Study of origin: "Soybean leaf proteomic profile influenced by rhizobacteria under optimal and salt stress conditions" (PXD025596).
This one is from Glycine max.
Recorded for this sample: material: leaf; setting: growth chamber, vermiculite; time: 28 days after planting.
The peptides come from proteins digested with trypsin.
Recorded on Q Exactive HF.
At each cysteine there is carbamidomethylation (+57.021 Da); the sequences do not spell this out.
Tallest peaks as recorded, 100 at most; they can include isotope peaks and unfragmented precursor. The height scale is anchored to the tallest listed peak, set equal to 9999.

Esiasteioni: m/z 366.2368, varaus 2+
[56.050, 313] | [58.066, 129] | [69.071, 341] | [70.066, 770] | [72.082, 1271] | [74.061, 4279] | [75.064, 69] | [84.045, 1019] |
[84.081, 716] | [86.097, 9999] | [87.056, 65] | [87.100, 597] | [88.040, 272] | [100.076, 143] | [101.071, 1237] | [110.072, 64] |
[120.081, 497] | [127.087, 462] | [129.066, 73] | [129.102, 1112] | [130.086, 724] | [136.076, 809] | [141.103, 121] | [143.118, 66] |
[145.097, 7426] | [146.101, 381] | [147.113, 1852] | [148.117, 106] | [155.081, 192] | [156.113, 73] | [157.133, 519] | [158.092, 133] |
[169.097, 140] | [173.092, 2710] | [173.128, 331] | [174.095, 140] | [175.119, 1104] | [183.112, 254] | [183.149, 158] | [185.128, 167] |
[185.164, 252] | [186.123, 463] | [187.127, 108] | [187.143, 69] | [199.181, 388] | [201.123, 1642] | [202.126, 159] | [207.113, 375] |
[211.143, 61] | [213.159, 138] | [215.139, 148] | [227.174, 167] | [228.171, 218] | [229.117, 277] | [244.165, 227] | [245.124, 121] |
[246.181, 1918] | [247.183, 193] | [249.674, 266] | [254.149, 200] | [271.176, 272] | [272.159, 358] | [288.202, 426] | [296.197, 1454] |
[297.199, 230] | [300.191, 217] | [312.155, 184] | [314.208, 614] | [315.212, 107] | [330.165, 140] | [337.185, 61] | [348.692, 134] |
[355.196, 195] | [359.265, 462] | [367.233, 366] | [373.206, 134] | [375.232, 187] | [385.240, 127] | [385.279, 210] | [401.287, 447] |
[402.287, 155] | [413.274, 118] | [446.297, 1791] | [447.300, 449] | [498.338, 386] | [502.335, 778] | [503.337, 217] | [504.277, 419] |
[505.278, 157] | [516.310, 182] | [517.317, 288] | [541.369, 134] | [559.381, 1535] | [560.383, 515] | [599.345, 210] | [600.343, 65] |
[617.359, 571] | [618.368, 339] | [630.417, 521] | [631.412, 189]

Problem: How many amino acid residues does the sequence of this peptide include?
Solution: 7 residues in total.

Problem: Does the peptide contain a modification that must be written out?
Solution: No reportable modification.

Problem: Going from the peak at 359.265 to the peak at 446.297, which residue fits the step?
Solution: Measured gap 87.032 versus residue mass 87.032: a match to serine (S).

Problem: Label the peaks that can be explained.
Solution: {"86.097": "immonium L/I", "145.097": "a2+", "74.061": "a1+", "173.092": "b2+", "246.181": "y2+", "147.113": "y1+", "446.297": "y4+", "201.123": "internal-IS", "559.381": "y5+", "296.197": "internal-ISL-H2O", "72.082": "immonium V", "129.102": "y1-H2O+", "130.086": "y1-NH3+", "84.081": "immonium K-NH3", "314.208": "internal-ISL", "87.100": "immonium L/I M+1", "630.417": "y6+", "157.133": "internal-AI-CO", "560.383": "y5+ M+1", "359.265": "y3+", "447.300": "y4+ M+1", "146.101": "a2+ M+1", "272.159": "internal-AIS", "173.128": "internal-IS-CO", "183.112": "internal-IS-H2O", "185.164": "internal-LV-CO", "297.199": "internal-ISL-H2O M+1", "228.171": "y2-H2O+", "300.191": "internal-SLV", "254.149": "internal-AIS-H2O", "355.196": "b4-H2O+", "247.183": "y2+ M+1", "155.081": "b2-H2O+", "185.128": "internal-AI", "202.126": "internal-IS M+1", "215.139": "y4-NH3++", "174.095": "b2+ M+1", "213.159": "internal-LV", "373.206": "b4+", "541.369": "y5-H2O+", "413.274": "internal-ISLV", "315.212": "internal-ISL M+1", "148.117": "y1+ M+1", "75.064": "a1+ M+1"}

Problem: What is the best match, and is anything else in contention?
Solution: TAISLVK
Estimated confidence: 0.99

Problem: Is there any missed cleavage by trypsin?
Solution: No missed sites.